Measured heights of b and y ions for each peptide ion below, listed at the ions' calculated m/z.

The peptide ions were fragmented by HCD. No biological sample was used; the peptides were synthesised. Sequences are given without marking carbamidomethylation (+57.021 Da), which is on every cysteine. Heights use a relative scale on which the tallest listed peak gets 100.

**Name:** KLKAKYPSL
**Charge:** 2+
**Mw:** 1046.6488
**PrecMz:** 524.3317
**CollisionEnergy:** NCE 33
Peak m/z,Abund,annotation
132.102,5,y1
219.134,19,y2
242.186,31,b2
316.187,90,y3
366.742,3,b6 2+
370.281,8,b3
403.742,18,y7 2+
415.268,19,b7 2+
441.318,13,b4
458.784,20,b8 2+
460.284,6,y8 2+
479.250,34,y4
569.413,14,b5
607.345,12,y5
678.382,34,y6
732.477,43,b6
806.477,100,y7
919.561,38,y8
//

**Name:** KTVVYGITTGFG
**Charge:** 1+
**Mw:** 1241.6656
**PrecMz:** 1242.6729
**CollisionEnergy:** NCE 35
Peak m/z,Abund,annotation
223.108,19,y2
230.150,44,b2
280.129,18,y3
329.218,52,b3
381.177,21,y4
428.287,77,b4
482.225,20,y5
591.350,70,b5
648.372,70,b6
761.456,100,b7
815.393,14,y8
862.503,30,b8
963.551,9,b9
1020.572,10,b10
//

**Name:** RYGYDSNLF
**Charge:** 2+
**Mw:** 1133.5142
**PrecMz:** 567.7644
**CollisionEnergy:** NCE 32
Peak m/z,Abund,annotation
166.086,31,y1
279.170,6,y2
320.172,4,b2
377.193,4,b3
540.257,14,b4
655.283,31,b5
742.315,13,b6
856.358,100,b7
969.442,18,b8
//

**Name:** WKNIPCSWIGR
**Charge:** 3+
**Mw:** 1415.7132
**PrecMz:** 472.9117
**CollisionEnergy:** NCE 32
Peak m/z,Abund,annotation
158.094,4,b2 2+
173.116,1,y3 2+
175.119,14,y1
215.116,7,b3 2+
232.140,31,y2
266.156,2,y4 2+
309.672,1,y5 2+
315.182,9,b2
320.184,3,b5 2+
345.224,67,y3
389.687,2,y6 2+
429.224,15,b3
438.213,28,y7 2+
494.755,1,y8 2+
531.304,55,y4
542.309,19,b4
615.824,5,y10 2+
618.336,100,y5
639.361,3,b5
778.366,40,y6
799.392,1,b6
875.419,28,y7
886.424,3,b7
988.503,2,y8
1072.503,1,b8
1102.546,3,y9
//

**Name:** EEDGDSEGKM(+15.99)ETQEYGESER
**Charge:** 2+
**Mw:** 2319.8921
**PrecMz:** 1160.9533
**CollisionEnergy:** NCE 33
Peak m/z,Abund,annotation
175.119,41,y1
259.092,6,b2
391.194,64,y3
520.236,7,y4
546.168,9,b5
577.258,97,y5
633.200,6,b6
740.321,100,y6
762.242,7,b7
780.336,24,y13 2+
844.857,7,y14 2+
869.364,70,y7
888.373,91,y15 2+
945.887,7,y16 2+
947.359,8,b9
974.397,83,y17 2+
997.422,48,y8
1031.911,34,y18 2+
1094.394,6,b10
1098.470,77,y9
1227.512,66,y10
1374.548,41,y11
//

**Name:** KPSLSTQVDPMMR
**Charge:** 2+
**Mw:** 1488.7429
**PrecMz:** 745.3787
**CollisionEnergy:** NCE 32
Peak m/z,Abund,annotation
175.119,9,y1
226.155,11,b2
306.159,1,y2
313.187,2,b3
426.271,4,b4
489.231,1,y8 2+
513.303,2,b5
534.253,100,y4
614.351,2,b6
649.280,5,y5
681.331,8,y12 2+
742.409,2,b7
748.348,5,y6
841.478,2,b8
876.407,6,y7
956.505,21,b9
977.454,9,y8
1064.486,19,y9
1177.570,6,y10
1184.598,1,b11
1264.602,15,y11
1315.638,1,b12
1361.655,16,y12
//

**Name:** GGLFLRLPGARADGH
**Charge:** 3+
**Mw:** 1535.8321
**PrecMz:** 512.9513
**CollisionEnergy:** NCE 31
Peak m/z,Abund,annotation
115.050,3,b2
156.077,72,y1
213.098,26,y2
228.134,18,b3
322.698,6,b6 2+
328.125,1,y3
375.203,5,b4
390.691,15,y8 2+
399.162,1,y4
447.233,5,y9 2+
488.287,2,b5
525.284,11,y10 2+
569.846,5,b11 2+
581.826,42,y11 2+
644.388,9,b6
655.360,100,y12 2+
662.878,73,b13 2+
683.322,6,y7
691.389,83,b14 2+
711.902,13,y13 2+
740.413,2,y14 2+
757.472,6,b7
780.375,17,y8
893.459,2,y9
//

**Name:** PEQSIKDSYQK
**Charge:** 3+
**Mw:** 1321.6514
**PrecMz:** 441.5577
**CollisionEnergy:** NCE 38
Peak m/z,Abund,annotation
147.113,82,y1
227.103,100,b2
275.171,31,y2
355.161,91,b3
384.698,6,y6 2+
399.703,10,b7 2+
438.235,19,y3
442.193,72,b4
484.756,6,y8 2+
525.267,47,y4
555.277,22,b5
613.307,7,y10 2+
640.294,74,y5
768.389,37,y6
881.473,8,y7
968.505,19,y8
//

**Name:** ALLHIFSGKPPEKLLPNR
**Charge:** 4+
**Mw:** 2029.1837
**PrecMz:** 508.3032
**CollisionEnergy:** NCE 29
Peak m/z,Abund,annotation
175.119,5,y1
185.128,22,b2
193.611,8,y3 2+
250.153,4,y4 2+
289.162,2,y2
298.213,2,b3
306.695,1,y5 2+
348.216,1,b6 2+
355.213,21,y9 3+
355.547,11,b10 3+
370.742,4,y6 2+
386.215,91,y3
391.732,1,b7 2+
397.912,1,y10 3+
435.264,14,y7 2+
435.271,14,b4
445.930,2,y12 3+
473.610,1,b13 3+
483.790,15,y8 2+
484.290,10,b9 2+
494.952,4,y13 3+
499.299,30,y4
511.305,11,b14 3+
532.317,100,y9 2+
532.647,3,y14 3+
532.816,58,b10 2+
548.355,15,b5
548.999,10,b15 3+
578.333,49,y15 3+
581.350,2,b16 3+
596.364,1,y10 2+
612.383,16,y5
616.028,63,y16 3+
624.875,7,y11 2+
645.864,7,b12 2+
653.723,15,y17 3+
668.391,21,y12 2+
695.424,7,b6
709.911,15,b13 2+
740.478,3,y6
741.925,32,y13 2+
766.453,9,b14 2+
782.456,4,b7
798.467,25,y14 2+
822.995,1,b15 2+
839.477,6,b8
866.996,1,y15 2+
869.520,1,y7
966.573,3,y8
967.572,7,b9
1063.626,7,y9
1064.625,3,b10
//